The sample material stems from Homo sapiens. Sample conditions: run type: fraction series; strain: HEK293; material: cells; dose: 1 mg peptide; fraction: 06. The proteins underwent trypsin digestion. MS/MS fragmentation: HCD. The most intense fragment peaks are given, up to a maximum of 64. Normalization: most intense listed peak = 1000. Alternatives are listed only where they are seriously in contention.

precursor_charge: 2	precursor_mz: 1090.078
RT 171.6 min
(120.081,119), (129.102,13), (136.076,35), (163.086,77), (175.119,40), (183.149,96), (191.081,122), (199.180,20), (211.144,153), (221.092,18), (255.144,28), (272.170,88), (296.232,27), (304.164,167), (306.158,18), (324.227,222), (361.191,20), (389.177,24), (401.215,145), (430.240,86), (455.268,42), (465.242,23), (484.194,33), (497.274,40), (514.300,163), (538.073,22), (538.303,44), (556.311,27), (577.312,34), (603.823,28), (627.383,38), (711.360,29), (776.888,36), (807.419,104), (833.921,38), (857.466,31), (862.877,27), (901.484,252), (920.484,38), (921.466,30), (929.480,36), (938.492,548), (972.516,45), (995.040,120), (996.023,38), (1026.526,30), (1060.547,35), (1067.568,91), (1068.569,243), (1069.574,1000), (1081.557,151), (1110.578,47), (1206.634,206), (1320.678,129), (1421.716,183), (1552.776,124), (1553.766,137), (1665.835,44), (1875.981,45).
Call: (carb)-FLPLLMTNHPAPNLFGTPR - 99%
PTMs: carbamylation on the N-terminus | Calculated monoisotopic mass: 2178.1408 Da | Matched intensity: 80% | Taxon: Homo sapiens | Residues whose order the peaks leave open: P12-L14, G16-T17
Matched peaks: y1 +R = 175.119, y2 +P = 272.170, y4 +GT = 430.240, y5 +F = 577.312, y8 +PNL = 901.484, y9 +A = 972.516, y10 +P = 1069.574, y11 +H = 1206.634, y11++ = 603.823, y12 +N = 1320.678, y13 +T = 1421.716, y13++ = 711.360, y14 +M = 1552.776, y14++ = 776.888, y15 +L = 1665.835, y17 +PL = 1875.981, y17++ = 938.492, y18++ +L = 995.040, b1 +(carb)-F = 191.081, b2 +L = 304.164, b3 +P = 401.215, b4 +L = 514.300, b5 +L = 627.383, b9 = 1110.578, y2-NH3 = 255.144, y17-H2O++ = 929.480, a1 = 163.086, precursor-NH3++ = 1081.557, internal-LP-CO = 183.149, internal-LP = 211.144, internal-LPL = 324.227, internal-PLLM = 455.268, internal-MTNH = 484.194, internal-PLLMT = 556.311, Imm-F = 120.081